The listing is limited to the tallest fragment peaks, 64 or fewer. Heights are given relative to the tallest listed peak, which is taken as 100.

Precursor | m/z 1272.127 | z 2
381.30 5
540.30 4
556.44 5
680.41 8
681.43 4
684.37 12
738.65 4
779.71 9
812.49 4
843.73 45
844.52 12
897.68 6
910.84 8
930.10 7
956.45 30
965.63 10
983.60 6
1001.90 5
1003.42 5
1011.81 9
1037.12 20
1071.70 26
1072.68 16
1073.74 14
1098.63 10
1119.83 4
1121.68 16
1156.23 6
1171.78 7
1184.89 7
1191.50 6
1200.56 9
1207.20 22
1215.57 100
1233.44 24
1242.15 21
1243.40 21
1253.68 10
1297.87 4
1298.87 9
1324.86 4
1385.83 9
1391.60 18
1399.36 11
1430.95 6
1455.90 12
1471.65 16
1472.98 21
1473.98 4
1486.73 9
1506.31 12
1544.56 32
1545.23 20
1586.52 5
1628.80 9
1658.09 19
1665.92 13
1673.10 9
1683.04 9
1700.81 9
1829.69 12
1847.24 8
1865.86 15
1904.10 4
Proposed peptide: [Carbamyl]-ATGATQQDANASSLLDIYSFWLK
Certainty: 0.30
Other possibilities: another sequence or form (0.70)
Precursor neutral mass: 2542.239 Da
Peaks accounted for:
680.41,y5
843.73,y6
956.45,y7
1071.70,y8
1184.89,y9
1297.87,y10
1215.57,y22(2+)
1472.98,b15
1700.81,b17
556.44,b6-NH3
684.37,b7-NH3
983.60,b10-H2O
1455.90,b15-NH3
1683.04,b17-H2O
681.43,y5+i
1473.98,b15+i

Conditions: The study covers Homo sapiens and Mus musculus. Conditions of this sample: method: CID, ion trap MS/MS peak list (MaxQuant). The enzyme used for digestion was trypsin. Fragments were measured at unit resolution, so match them within 0.5 m/z.